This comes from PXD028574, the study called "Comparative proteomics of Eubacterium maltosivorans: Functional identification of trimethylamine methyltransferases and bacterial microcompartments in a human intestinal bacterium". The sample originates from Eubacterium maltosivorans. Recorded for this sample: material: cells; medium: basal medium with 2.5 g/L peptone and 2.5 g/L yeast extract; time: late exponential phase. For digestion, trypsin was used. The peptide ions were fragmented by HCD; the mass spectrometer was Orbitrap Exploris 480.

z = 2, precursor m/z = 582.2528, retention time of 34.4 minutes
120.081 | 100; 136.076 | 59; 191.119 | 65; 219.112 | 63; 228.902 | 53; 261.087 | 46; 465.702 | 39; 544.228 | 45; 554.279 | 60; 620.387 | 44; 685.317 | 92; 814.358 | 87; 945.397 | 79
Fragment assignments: 554.279 [y4]; 685.317 [y5 +M]; 814.358 [y6 +E]; 945.397 [y7 +M]; 219.112 [b2 +AF]; 191.119 [a2]; 120.081 [imm(F)]
Suggested sequence: AFMEMFMTR
Assignment confidence: 0.99
Mods: none; Formula: C51H78N12O13S3; Calculated monoisotopic mass: 1162.4973 Da; Precursor mass error: -5.4 ppm; Share of listed intensity explained: 66%; Cleavages seen: 4 of 8; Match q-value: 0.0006; From protein: Nucleoside hydrolase (CPZ25_003450, A0A4P9C732); Location: 298-306; Taxon: Eubacterium maltosivorans; Observed mass: 1162.491 Da